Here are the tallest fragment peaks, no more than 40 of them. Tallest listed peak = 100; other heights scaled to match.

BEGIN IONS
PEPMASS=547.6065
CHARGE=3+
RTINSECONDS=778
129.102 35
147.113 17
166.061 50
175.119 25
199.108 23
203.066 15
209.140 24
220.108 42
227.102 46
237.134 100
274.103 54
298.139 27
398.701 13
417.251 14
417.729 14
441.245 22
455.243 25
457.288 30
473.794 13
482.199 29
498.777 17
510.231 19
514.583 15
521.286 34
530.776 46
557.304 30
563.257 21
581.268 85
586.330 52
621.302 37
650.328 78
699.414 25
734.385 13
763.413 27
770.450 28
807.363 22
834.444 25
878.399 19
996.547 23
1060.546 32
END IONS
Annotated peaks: 175.119 y1 | 199.108 internal PE-CO | 203.066 internal SD | 209.140 a2 | 227.102 internal PE | 237.134 b2 | 274.103 internal SDA | 298.139 internal APE | 417.729 y7++ | 457.288 y4-CH4SO | 498.777 y9-CH4SO++ | 510.231 b5 | 514.583 y14+++ | 521.286 y4 | 530.776 y9++ | 563.257 b6-H2O | 581.268 b6 | 586.330 y5-CH4SO | 650.328 y5 | 699.414 y6-CH4SO | 763.413 y6 | 770.450 y7-CH4SO | 807.363 b8 | 834.444 y7 | 878.399 b9 | 996.547 y9-CH4SO | 1060.546 y9
Top candidate: VHSDAAPEAIEAM[Oxidation]KR
Chance of being right: 99%
Other contenders: -
Mods: oxidation on M13
Elemental formula: C68H113N21O24S
Calculated monoisotopic mass: 1639.7988 Da
Mass error: -0.7 ppm
Bond coverage: 9 of 14
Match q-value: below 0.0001
Source protein: TIGR02647 family protein (VSAL_I1005, B6EIP6)
Location: 28-42
Taxon: Aliivibrio salmonicida

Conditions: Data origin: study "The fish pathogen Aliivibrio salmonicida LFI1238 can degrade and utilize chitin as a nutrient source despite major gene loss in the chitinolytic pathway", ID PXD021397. The sample originates from Aliivibrio salmonicida LFI1238. The sample: strain: LFI1238; medium: minimal medium with 1% beta-chitin as sole carbon source; time: mid-exponential phase. Enzymatic digestion was performed using trypsin. Acquisition details: instrument Q Exactive, fragmentation HCD.